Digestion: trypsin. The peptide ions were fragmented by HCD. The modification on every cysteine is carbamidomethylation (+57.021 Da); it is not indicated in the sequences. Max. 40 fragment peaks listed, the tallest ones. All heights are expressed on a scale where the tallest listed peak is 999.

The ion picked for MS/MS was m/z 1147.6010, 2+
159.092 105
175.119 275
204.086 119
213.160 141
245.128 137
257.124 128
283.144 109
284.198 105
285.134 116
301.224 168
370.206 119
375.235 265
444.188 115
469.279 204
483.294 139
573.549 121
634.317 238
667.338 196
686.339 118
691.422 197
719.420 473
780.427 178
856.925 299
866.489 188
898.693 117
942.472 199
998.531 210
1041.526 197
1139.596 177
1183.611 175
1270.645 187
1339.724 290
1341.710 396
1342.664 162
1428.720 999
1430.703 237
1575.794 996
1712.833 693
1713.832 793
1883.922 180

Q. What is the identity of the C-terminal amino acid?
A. R, arginine.

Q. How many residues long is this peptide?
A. 21 amino acid residues.

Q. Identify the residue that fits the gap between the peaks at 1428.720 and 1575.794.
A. The match is phenylalanine (F): gap 147.074, residue mass 147.068.

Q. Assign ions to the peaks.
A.
y1: 175.119
b2: 213.160
int(AQG): 257.124
b3: 284.198
int(HF): 285.134
int(LAQG): 370.206
y3: 375.235
b5: 469.279
y5: 667.338
a7: 691.422
b7: 719.420
y6: 780.427
y15^2: 856.925
b8: 866.489
y8: 998.531
y19^2: 1041.526
y10: 1183.611
y11: 1270.645
y13: 1428.720
y14: 1575.794
y15: 1712.833
y15 M+1: 1713.832

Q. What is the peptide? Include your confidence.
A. VLAQGIHFSASNAAFLYETVR - 0.99